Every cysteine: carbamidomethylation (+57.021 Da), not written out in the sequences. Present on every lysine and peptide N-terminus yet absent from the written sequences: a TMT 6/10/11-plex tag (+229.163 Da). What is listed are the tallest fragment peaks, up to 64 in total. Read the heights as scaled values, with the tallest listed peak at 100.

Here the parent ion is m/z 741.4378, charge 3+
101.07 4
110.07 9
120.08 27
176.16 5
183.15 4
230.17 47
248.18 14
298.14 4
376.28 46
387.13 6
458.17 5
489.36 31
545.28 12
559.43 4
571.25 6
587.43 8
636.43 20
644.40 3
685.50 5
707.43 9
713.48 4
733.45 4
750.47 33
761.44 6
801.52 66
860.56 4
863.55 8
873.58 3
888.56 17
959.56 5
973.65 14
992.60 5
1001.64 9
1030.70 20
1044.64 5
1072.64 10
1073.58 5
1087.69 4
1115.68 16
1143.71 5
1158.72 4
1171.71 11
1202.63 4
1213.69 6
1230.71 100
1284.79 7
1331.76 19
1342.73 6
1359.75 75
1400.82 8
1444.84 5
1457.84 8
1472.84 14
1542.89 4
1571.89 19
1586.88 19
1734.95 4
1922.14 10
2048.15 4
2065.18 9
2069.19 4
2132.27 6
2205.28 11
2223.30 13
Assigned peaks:
376.28: y1+ +K
489.36: y2+ +L
636.43: y3+ +F
750.47: y4+ +N
863.55: y5+ +I
992.60: y6+ +E
587.43: b1+ +K
801.52: b3+ +VD
888.56: b4+ +S
1001.64: b5+ +L
1115.68: b6+ +N
1230.71: b7+ +D
1359.75: b8+ +E
1472.84: b9+ +I
1586.88: b10+ +N
733.45: y4-NH3+
1213.69: b7-NH3+
1342.73: b8-NH3+
559.43: a1+
860.56: a4+
973.65: a5+
1087.69: a6+
1331.76: a8+
1444.84: a9+
120.08: immonium F
230.17: tag ion
Proposed peptides:
1) KVDSLNDEINFLK (0.99)
Modified residues: only the fixed ones
Chemical formula: C92[13C]12H171N20[15N]3O29
Calculated mass: 2221.2927 Da
Bond coverage: 11 of 12
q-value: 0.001
From protein: Keratin, type II cytoskeletal 4 (KRT4, P19013)
Position in protein: 261-273

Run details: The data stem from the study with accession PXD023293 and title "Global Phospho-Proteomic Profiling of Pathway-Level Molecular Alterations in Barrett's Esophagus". This one is from Homo sapiens. Conditions of this sample: material: esophageal biopsy; multiplexed: Barrett's esophagus, paired adjacent normal and non-Barrett's control biopsies. Digestion: trypsin. The mass spectrometer was Q Exactive HF-X. These are deconvoluted peaks, so an ion of higher charge, the precursor included, can appear at its 1+ m/z.